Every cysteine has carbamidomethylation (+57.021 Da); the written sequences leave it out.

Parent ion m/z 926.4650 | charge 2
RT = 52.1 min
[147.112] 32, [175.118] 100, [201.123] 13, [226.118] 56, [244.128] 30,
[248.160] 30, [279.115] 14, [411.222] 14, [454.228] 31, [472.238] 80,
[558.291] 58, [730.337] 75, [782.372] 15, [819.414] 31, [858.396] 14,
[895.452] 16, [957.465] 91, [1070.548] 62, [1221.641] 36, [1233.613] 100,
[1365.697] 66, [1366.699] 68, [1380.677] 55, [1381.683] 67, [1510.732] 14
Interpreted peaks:
147.112 y1 +K
248.160 y2 +T
411.222 y3 +Y
558.291 y4 +F
730.337 y6 +GD
858.396 y7 +Q
957.465 y8 +V
1070.548 y9 +I
1233.613 y10 +Y
1380.677 y11 +F
819.414 y13++ +KE
472.238 b4
782.372 b6 +FY
895.452 b7 +I
454.228 b4-H2O
244.128 internal-DK
1381.683 y11 isotope
Ranking: {"VDKEFYIVQGDFYTK": "99%"}
Molecular formula: C88H126N18O26 | Monoisotopic mass: 1850.9091 Da | Mass error: +3.4 ppm | Bonds covered: 11 of 14 | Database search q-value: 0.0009 | Measured neutral mass: 1850.915 Da

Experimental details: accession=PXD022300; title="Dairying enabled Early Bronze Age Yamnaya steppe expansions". Sample details: organism: Homo sapiens; material: dental calculus (ancient). The protein sample was treated with trypsin for digestion. The spectra were recorded on Q Exactive HF.